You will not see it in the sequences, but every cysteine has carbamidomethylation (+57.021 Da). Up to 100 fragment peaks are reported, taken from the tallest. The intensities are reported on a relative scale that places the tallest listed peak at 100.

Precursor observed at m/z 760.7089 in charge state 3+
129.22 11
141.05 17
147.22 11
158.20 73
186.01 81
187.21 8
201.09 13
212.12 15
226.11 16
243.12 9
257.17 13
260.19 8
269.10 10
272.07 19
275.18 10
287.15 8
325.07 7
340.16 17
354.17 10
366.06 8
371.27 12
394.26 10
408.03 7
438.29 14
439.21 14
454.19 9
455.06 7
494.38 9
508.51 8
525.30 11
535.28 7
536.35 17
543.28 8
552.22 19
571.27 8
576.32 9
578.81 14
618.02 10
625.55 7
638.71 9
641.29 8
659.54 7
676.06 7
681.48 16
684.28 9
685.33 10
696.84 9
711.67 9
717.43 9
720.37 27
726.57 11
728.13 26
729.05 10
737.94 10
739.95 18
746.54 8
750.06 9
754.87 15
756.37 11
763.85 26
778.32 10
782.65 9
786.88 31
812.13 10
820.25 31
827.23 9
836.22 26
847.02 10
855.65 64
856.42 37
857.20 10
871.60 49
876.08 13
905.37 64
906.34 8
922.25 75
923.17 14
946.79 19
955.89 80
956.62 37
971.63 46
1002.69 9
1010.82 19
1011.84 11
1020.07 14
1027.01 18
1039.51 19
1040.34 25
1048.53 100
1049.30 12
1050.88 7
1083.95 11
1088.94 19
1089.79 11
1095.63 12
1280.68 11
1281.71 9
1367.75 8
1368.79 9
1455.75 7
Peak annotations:
147.22 y1+ +K
275.18 y2+ +Q
438.29 y3+ +Y
552.22 y4+ +N
681.48 y5+ +E
1095.63 y9+
1280.68 y11+ +GK
641.29 y11++
1367.75 y12+ +S
684.28 y12++
728.13 y13++ +S
763.85 y14++ +A
820.25 y15++ +L
855.65 y16++ +A
905.37 y17++ +V
955.89 y18++ +T
1083.95 y21++ +AGQ
186.01 b2+ +NA
243.12 b3+ +G
371.27 b4+ +Q
571.27 b6+ +TV
922.25 b19++
257.17 y2-H2O+
535.28 y4-NH3+
226.11 b3-NH3+
354.17 b4-NH3+
454.19 b5-H2O+
158.20 a2+
1281.71 y11+ M+1
Call: NAGQTVALASSGKADEVENYQK - 99%
Mods: none
Formula: C95H154N28O37
Theoretical neutral mass: 2279.1030 Da
Precursor mass error: +0.8 ppm
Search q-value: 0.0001
Source protein: HAD family hydrolase (KEC54_22460, A0AAX3WCC0)
Position in protein: 102-123
Taxon: Methylorubrum extorquens
Order taken from the database: G12-K13, A14-V17

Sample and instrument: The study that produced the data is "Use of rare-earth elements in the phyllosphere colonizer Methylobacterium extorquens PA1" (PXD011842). The sample comes from Methylorubrum extorquens PA1. The sample: strain: PA1; material: bacterial cells; setting: in planta (Arabidopsis thaliana phyllosphere). Digestion enzyme: trypsin. Instrument = Orbitrap Fusion; fragmentation = HCD. Fragment m/z values are accurate only to about 0.5.